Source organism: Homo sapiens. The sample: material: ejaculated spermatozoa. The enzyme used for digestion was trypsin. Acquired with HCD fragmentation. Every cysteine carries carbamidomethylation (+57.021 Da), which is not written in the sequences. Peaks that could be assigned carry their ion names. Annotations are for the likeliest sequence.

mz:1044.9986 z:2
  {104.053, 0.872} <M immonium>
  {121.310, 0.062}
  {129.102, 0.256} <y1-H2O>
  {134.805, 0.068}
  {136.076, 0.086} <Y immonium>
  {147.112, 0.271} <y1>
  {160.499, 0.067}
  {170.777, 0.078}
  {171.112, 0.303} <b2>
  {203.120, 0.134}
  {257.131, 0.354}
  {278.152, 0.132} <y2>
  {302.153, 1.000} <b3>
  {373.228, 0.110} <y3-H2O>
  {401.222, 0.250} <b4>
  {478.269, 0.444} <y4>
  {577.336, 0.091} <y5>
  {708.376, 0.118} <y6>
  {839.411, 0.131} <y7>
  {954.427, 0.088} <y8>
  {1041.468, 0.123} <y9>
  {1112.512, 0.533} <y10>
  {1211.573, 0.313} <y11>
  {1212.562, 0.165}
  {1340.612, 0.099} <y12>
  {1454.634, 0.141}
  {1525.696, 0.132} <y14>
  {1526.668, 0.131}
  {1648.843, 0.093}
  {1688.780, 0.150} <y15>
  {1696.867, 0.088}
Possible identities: {"GLMVYANQ(+0.98)VASDMMVSLMK": 0.75, "GLMVYAN(+0.98)QVASDMMVSLMK": 0.25}
From protein: A-kinase anchor protein 4 (AKAP4, Q5JQC9) | Position in protein: 332-350